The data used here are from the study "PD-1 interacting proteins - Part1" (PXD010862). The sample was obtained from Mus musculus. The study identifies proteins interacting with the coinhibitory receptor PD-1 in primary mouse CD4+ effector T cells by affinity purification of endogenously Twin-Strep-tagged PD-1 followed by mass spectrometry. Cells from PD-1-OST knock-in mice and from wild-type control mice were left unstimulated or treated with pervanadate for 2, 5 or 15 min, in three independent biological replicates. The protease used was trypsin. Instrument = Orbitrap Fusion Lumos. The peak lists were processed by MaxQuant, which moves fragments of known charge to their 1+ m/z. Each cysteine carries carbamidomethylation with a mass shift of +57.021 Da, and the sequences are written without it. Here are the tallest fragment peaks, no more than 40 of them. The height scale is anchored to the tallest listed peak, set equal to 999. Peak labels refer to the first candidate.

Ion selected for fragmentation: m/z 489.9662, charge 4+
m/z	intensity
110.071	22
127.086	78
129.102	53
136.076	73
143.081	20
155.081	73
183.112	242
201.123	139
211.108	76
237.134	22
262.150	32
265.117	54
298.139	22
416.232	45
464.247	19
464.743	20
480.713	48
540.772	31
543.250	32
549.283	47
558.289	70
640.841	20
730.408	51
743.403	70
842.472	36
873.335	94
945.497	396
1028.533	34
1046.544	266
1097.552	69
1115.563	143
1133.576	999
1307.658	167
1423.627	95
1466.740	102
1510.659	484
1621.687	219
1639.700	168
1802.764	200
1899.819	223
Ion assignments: 262.150 (y2) | 543.250 (y10²⁺) | 1423.627 (y14) | 1510.659 (y15) | 1639.700 (y16) | 1802.764 (y17) | 1899.819 (y18) | 155.081 (b2) | 1621.687 (y16-H2O) | 127.086 (a2) | 110.071 (immonium H) | 136.076 (immonium Y)
Candidate sequences:
1) GPYESGSGHS[Formyl]SGLGHQESR 15%
2) GPYESGSGHSS[Formyl]GLGHQESR 15%
Measured neutral mass: 1955.836 Da